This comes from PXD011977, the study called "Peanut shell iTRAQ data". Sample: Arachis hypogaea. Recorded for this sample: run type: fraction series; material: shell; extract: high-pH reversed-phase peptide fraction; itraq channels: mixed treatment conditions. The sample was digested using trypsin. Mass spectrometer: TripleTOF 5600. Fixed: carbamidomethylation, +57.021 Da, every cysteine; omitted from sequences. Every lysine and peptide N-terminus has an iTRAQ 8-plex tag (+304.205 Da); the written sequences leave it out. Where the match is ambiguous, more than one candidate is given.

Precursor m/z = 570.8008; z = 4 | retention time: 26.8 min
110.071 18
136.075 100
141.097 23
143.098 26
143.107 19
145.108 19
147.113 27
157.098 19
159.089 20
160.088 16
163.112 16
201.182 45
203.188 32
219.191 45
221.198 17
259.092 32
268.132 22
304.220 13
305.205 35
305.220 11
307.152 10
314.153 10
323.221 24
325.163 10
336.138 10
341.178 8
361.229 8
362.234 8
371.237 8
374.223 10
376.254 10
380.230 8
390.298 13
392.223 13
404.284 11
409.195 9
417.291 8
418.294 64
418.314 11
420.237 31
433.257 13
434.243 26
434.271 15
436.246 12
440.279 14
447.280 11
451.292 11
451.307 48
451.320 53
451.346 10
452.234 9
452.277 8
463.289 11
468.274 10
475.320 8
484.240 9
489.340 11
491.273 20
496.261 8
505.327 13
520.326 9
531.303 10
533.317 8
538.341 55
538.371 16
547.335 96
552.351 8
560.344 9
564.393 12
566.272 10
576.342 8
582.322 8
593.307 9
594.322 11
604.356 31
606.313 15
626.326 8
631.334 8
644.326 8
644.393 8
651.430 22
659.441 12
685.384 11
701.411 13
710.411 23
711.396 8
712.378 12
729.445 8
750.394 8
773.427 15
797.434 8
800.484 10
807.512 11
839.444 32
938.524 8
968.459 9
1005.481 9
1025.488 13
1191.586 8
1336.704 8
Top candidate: LEYEEGPSTYGVLSK 99%
Chemical formula: C89[13C]14H162N22[15N]2O33; Calculated mass: 2279.2147 Da; Error: -17.8 ppm; Matched intensity: 30%; Backbone bonds with an ion: 10 of 14; Neutral mass: 2279.174 Da; Stretches of unproven order: P7-Y10, G11-V12
What each peak is: immonium Y at 136.08 | a1+ at 390.30 | b1+ at 418.29 | y1+ at 451.32 | y2-H2O+ at 520.33 | y2+ at 538.34 | b2+ at 547.34 | y3+ at 651.43 | b3+ at 710.41 | y11-H2O++ at 712.38 | y5+ at 807.51 | b4+ at 839.44 | b5+ at 968.46 | b6+ at 1025.49 | b8-H2O+ at 1191.59